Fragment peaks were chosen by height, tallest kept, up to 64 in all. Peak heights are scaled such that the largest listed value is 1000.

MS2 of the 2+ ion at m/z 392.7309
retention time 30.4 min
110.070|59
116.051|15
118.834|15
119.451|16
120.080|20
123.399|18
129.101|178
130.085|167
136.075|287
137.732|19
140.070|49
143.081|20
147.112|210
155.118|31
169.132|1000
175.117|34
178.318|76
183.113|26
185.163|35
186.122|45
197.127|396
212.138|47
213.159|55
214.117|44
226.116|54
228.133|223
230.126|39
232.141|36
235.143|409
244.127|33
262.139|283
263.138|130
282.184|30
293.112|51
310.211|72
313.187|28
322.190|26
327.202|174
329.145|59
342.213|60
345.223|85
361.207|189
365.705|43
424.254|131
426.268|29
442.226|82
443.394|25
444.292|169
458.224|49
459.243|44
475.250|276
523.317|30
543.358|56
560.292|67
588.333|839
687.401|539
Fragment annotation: 147.112 (y1 +K); 262.139 (y2 +D); 361.207 (y3 +V); 475.250 (y4 +N); 588.333 (y5 +I); 687.401 (y6 +V); 197.127 (b2 +PV); 310.211 (b3 +I); 424.254 (b4 +N); 523.317 (b5 +V); 129.101 (y1-18); 130.085 (y1-17); 244.127 (y2-18); 458.224 (y4-17); 169.132 (a2); 185.163 (internal VI-28); 186.122 (internal NV-28); 213.159 (internal VI); 214.117 (internal NV); 228.133 (internal IN); 327.202 (internal VIN); 329.145 (internal NVD); 426.268 (internal VINV); 442.226 (internal INVD)
Candidate: PVINVDK (prob. 99%)
Modified residues: none | Molecular formula: C35H61N9O11 | Monoisotopic mass: 783.4491 Da | Share of listed intensity explained: 71% | Observed mass: 783.447 Da | Residues the ladder does not order: none

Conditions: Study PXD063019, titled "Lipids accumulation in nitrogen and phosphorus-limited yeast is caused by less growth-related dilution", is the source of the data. The study covers Yarrowia lipolytica and Rhodotorula toruloides. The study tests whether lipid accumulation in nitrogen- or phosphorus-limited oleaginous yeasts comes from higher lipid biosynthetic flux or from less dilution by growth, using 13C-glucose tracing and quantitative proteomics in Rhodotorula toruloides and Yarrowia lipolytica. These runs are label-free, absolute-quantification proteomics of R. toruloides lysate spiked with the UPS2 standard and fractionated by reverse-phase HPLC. Conditions of this sample: strain: IFO0880; material: cells; method: label-free data-dependent acquisition, Orbitrap Fusion Lumos. The proteins underwent trypsin digestion. The method of fragmentation was HCD.